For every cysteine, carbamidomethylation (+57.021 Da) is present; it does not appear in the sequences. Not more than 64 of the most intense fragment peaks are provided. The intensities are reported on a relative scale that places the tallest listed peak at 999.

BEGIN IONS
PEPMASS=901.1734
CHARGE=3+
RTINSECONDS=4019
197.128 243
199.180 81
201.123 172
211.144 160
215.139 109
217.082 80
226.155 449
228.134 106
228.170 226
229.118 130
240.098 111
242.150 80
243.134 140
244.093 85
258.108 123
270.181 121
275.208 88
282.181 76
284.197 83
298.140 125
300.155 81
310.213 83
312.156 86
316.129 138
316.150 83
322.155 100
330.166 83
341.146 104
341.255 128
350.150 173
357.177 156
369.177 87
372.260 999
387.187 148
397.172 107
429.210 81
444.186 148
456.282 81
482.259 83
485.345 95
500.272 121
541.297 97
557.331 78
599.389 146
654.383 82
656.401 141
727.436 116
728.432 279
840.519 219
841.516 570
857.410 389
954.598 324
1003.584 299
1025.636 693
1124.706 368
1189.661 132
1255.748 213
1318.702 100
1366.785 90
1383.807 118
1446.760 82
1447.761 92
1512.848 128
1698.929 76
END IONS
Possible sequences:
  VKIDTVALYWEQMVAILENIPKK | very strong
Modifications: none; Molecular formula: C126H205N29O34S; Monoisotopic mass: 2700.4924 Da; Mass error: +2.2 ppm; Bond coverage: 20 of 22; Taxon: Aliivibrio salmonicida; Observed mass: 2700.498 Da; Residues the ladder does not order: V1-K2
Peak labels: int. TV 201.123 | b2-NH3 211.144 | int. LE-CO 215.139 | int. DT 217.082 | int. PK 226.155 | int. NI 228.134 | b2 228.170 | int. ID 229.118 | int. EQ-H2O 240.098 | int. LE 243.134 | int. EN 244.093 | int. EQ 258.108 | y2 275.208 | int. VAL 284.197 | int. DTV-H2O 298.140 | int. IDT-H2O 312.156 | int. WE 316.129 | int. DTV 316.150 | int. YW-CO 322.155 | int. IDT 330.166 | b3 341.255 | int. YW 350.150 | int. LEN 357.177 | y3 372.260 | int. DTVA 387.187 | int. WEQ 444.186 | b4 456.282 | y4 485.345 | b5 557.331 | y5 599.389 | b6 656.401 | b7 727.436 | y6 728.432 | b8 840.519 | y7 841.516 | y8 954.598 | b9 1003.584 | y9 1025.636 | y10 1124.706 | b10 1189.661 | y11 1255.748 | b11 1318.702 | y12-NH3 1366.785 | y12 1383.807 | b12 1446.760 | b12 13C 1447.761 | y13 1512.848 | y14 1698.929

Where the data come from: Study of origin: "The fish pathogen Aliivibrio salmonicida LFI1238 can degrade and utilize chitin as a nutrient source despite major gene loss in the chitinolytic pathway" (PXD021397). The sample was taken from Aliivibrio salmonicida LFI1238. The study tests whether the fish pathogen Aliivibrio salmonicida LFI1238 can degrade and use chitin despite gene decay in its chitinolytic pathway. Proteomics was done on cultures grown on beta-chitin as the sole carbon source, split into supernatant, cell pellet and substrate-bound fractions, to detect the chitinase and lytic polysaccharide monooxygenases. Sample conditions: strain: LFI1238; medium: minimal medium with 1% beta-chitin as sole carbon source; time: mid-exponential phase. The digesting enzyme was trypsin. MS instrument: Q Exactive | fragmentation: HCD.